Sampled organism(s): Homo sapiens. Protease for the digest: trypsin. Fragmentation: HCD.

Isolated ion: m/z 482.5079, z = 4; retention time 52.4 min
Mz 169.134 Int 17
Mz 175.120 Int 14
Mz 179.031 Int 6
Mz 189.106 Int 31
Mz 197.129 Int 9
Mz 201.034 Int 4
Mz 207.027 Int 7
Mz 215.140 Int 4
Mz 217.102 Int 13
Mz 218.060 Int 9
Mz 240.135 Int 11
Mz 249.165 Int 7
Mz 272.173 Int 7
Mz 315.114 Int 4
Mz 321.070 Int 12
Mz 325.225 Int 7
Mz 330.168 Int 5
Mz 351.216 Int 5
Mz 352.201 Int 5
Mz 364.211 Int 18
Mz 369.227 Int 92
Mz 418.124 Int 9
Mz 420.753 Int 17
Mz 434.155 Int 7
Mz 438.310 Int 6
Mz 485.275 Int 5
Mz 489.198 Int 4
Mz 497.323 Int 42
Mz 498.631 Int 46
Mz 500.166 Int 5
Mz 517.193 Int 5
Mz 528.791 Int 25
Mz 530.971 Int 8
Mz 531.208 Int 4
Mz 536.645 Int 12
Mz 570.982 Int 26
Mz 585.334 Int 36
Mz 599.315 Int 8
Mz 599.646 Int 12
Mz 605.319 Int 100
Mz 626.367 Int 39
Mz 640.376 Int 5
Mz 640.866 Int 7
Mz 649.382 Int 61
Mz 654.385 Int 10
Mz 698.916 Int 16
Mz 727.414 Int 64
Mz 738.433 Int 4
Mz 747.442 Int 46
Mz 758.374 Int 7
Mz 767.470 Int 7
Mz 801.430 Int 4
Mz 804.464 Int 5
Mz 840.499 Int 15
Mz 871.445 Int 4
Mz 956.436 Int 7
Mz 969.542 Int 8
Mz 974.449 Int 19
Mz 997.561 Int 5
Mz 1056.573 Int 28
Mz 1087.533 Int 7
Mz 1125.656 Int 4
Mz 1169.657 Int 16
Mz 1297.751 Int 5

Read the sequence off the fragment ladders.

Precursor at m/z 482.5079 and 4+, hence neutral mass 1926.002 Da.

Start at 19.018 (water plus a proton) and follow the y series from the C-terminus:
y1 175.120: +156.102 = R
y2 272.173: +97.053 = P
y3 369.227: +97.054 = P
y4 497.323: +128.096 = K
y5 626.367: +129.044 = E
y6 727.414: +101.047 = T
y7 840.499: +113.085 = L/I
y8 969.542: +129.043 = E
y9 1056.573: +87.031 = S
y10 1169.657: +113.084 = L/I
y11 1297.751: +128.094 = K
The last y ion falls 629.26 short of MH+, which corresponds to a gap (residues unknown)

b series, N-terminal end first, starting from the mass of a proton (1.007):
b? 217.102: +216.095 = a gap (residues unknown)
b? 434.155: +217.053 = a gap that fits C(+57.02) + G (order open)
b? 531.208: +97.053 = P
b? 758.374: +227.166 = a gap that fits K + V (order open)
b? 1087.533: +329.159 = a gap (residues unknown)

From b 531.208, y 1297.751 and the neutral mass: 99.06 = V

Putting the steps together: [gap 216.095][gap 217.053]PVKLSELTEKPPR. This is not a full sequence. I and L are not distinguished.

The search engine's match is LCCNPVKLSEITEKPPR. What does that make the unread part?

Gap 216.095 -> LC (216.093)
Gap 217.053 -> CN (217.052)
Calculated mass 1926.007 Da; observed 1926.002 Da.

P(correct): 0.99
Identified fragments: {"169.134": "PV-CO internal", "175.120": "y1", "179.031": "CC-CO internal", "189.106": "a2", "197.129": "PV internal", "207.027": "CC internal", "215.140": "IT internal", "217.102": "b2", "218.060": "CN internal", "249.165": "y4++", "272.173": "y2", "315.114": "CNP internal", "321.070": "CCN internal", "325.225": "PVK internal", "330.168": "LSE internal", "351.216": "y3-H2O", "352.201": "y3-NH3", "364.211": "y6++", "369.227": "y3", "418.124": "CCNP internal", "420.753": "y7++", "434.155": "b4", "438.310": "PVKL internal", "485.275": "y8++", "497.323": "y4", "498.631": "y13+++", "528.791": "y9++", "531.208": "b5", "536.645": "y14+++", "570.982": "y15+++", "585.334": "y10++", "605.319": "y16+++", "626.367": "y5", "640.376": "y11-H2O++", "640.866": "y11-NH3++", "649.382": "y11++", "654.385": "PVKLSE internal", "698.916": "y12++", "727.414": "y6", "738.433": "y13-H2O++", "747.442": "y13++", "758.374": "b7", "804.464": "y14++", "840.499": "y7", "969.542": "y8", "1056.573": "y9", "1087.533": "b10", "1169.657": "y10", "1297.751": "y11"}